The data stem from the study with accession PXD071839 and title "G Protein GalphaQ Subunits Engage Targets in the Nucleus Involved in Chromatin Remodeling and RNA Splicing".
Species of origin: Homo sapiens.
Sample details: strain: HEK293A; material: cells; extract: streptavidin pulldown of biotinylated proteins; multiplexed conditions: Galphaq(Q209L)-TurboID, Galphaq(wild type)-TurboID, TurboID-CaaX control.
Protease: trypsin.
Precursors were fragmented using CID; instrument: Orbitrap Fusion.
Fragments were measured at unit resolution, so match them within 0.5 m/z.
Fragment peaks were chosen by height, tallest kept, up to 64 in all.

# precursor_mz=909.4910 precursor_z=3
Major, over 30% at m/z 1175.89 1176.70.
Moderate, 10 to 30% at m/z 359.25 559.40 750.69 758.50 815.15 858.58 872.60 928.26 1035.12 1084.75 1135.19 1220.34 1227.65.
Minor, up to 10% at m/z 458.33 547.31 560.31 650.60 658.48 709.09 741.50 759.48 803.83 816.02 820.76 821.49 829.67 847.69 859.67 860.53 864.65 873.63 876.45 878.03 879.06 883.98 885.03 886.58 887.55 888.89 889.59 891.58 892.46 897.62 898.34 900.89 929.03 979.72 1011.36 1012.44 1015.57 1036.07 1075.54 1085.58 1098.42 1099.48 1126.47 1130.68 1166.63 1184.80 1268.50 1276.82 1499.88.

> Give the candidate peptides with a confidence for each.
[TMTpro]-EIPDLPEEPSQTAEEVVTVALR
Conf.: 99%

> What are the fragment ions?
y3 359.25, y4 458.33, y5 559.40, y6 658.48, y8 886.58, y9 1015.57, y14 1499.88, y14^2+ 750.69, y15^2+ 815.15, y17^2+ 928.26, b2 547.31, b5 872.60, b8 1227.65, b16^2+ 1035.12, b17^2+ 1084.75, b18^2+ 1135.19, b19^2+ 1184.80, b20^2+ 1220.34, b21^2+ 1276.82, b17-18^2+ 1075.54, b19-18^2+ 1175.89, y5 isotope 560.31, b5 isotope 873.63